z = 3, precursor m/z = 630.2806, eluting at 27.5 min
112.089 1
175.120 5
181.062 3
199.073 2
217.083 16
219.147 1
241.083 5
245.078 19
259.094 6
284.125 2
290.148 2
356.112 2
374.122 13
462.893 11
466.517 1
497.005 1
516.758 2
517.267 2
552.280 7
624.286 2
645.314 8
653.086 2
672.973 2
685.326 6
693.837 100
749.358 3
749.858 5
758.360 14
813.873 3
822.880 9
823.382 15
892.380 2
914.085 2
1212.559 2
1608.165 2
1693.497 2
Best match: DEEEPGEATGEAVREDR
ID confidence: confident
Other possibilities: -
Chemical formula: C74H117N23O35
Calculated mass: 1887.8082 Da
Mass error: +6.2 ppm
Cleavages seen: 8 of 16
Precursor neutral mass: 1887.820 Da
Assigned peaks:
- immonium R-NH3, 112.089
- y1, 175.120
- a2, 217.083
- internal EE-H2O, 241.083
- b2, 245.078
- internal EE, 259.094
- internal EPG, 284.125
- y2, 290.148
- b3-H2O, 356.112
- b3, 374.122
- y9++, 516.758
- y10++, 552.280
- y12++, 645.314
- y13-NH3++, 685.326
- y13++, 693.837
- y14-H2O++, 749.358
- y14-H2O++ iso1, 749.858
- y14++, 758.360
- y15-H2O++, 813.873
- y15++, 822.880
- y15++ iso1, 823.382

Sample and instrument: Species of origin: Homo sapiens. Spectra were acquired by HCD fragmentation.